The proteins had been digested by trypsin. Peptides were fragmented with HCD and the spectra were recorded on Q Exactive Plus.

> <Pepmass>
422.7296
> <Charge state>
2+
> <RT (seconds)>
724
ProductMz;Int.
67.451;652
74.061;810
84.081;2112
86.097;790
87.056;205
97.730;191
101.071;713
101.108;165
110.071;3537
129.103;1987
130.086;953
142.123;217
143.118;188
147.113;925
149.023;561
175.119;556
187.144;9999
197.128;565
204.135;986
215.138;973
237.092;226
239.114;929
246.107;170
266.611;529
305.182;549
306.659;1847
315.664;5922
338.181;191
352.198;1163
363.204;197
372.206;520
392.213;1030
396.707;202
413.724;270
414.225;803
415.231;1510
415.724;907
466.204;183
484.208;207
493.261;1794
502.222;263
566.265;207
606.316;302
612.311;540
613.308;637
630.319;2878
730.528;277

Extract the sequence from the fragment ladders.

Neutral precursor mass: 843.445 Da, from m/z 422.7296 at charge 2+.

In the y series, reading runs from the C-terminus and begins at water plus a proton (19.018):
y1 147.113: +128.095 = K
y2 204.135: +57.022 = G
y3 305.182: +101.047 = T
y4 392.213: +87.031 = S
y5 493.261: +101.048 = T
y6 630.319: +137.058 = H
From: last y ion; to: whole peptide (MH+); difference: 214.13 = possibly L/I + T (order not shown)

b series from the N-terminal end, starting value H+ (1.007):
b2 215.138: +214.131 = possibly L/I + T (order not shown)
b3 352.198: +137.060 = H

Together the steps give <gap 214.131>HTSTGK, with each open stretch written as its mass.

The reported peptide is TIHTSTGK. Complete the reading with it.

TI accounts for the 214.131 gap (calc. 214.132).
Calculated mass 843.445 Da; observed 843.445 Da.

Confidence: firm, 99%
Matched peaks:
147.11	y1 +K
204.14	y2 +G
305.18	y3 +T
392.21	y4 +S
493.26	y5 +T
630.32	y6 +H
315.66	y6^2+
372.21	y7^2+ +I
215.14	b2 +TI
352.20	b3 +H
129.10	y1-H2O
130.09	y1-NH3
612.31	y6-H2O
306.66	y6-H2O^2+
363.20	y7-H2O^2+
197.13	b2-H2O
74.06	a1
187.14	a2
413.72	precursor-H2O^2+
239.11	int. HT
246.11	int. STG
84.08	imm K-NH3
86.10	imm L/I
101.11	imm K
110.07	imm H